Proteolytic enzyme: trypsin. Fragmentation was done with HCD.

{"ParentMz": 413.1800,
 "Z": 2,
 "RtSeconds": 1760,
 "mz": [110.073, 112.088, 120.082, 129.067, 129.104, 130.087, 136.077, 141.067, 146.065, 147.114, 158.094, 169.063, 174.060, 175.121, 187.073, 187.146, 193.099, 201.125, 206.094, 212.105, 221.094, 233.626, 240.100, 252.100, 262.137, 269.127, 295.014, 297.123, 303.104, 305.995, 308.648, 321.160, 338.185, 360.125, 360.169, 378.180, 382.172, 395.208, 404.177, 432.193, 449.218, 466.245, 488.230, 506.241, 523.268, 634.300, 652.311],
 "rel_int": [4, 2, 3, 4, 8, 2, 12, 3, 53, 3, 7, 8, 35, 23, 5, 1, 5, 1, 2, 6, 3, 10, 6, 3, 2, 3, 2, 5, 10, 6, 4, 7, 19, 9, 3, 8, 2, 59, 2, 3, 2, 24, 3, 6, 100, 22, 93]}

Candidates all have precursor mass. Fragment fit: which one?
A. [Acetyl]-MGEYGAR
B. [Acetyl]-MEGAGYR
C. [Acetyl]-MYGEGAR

[Acetyl]-MEGAGYR, choice B.

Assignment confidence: fairly confident
Peak assignments: R-17 immonium at 112.09, internal GA at 129.07, Y immonium at 136.08, a1 at 146.07, y1-17 at 158.09, internal EG-18 at 169.06, b1 at 174.06, y1 at 175.12, internal EG at 187.07, internal GY-28 at 193.10, internal GY at 221.09, y4^2 at 233.63, y5^2 at 262.14, b2 at 303.10, y2-17 at 321.16, y2 at 338.19, b3 at 360.13, y3-17 at 378.18, y3 at 395.21, precursor-18^2 at 404.18, y4-17 at 449.22, y4 at 466.25, y5-17 at 506.24, y5 at 523.27, y6-18 at 634.30, y6 at 652.31